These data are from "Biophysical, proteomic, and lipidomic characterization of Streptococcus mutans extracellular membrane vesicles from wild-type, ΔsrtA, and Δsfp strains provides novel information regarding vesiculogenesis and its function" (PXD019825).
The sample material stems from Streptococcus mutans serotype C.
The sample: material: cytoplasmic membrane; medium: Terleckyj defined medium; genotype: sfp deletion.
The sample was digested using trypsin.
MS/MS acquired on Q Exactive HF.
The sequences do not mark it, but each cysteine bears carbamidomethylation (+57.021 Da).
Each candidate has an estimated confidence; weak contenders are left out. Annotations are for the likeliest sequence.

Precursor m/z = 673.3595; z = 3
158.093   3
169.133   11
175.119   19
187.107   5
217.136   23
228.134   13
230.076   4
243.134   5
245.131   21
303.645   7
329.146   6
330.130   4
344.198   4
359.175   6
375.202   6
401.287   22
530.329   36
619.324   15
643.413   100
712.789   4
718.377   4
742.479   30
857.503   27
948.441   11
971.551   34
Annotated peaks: 175.119 -> y1 +R, 401.287 -> y3 +LL, 530.329 -> y4 +E, 643.413 -> y5 +L, 742.479 -> y6 +V, 857.503 -> y7 +D, 971.551 -> y8 +N, 245.131 -> b2 +IM, 344.198 -> b3 +V, 619.324 -> b5 +QF, 948.441 -> b8 +VDD, 158.093 -> y1-NH3, 217.136 -> a2, 228.134 -> int VQ, 230.076 -> int ND, 243.134 -> int LE, 329.146 -> int DVN, 330.130 -> int VDD, 359.175 -> int MVQ, 375.202 -> int VQF
ID: IMVQFVDDVNDVLELLR
Posterior probability: 0.99
Calculated monoisotopic mass: 2017.0554 Da; Precursor error: +0.6 ppm; Bonds covered: 11 of 16; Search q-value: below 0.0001; Species: Streptococcus mutans; Neutral mass: 2017.057 Da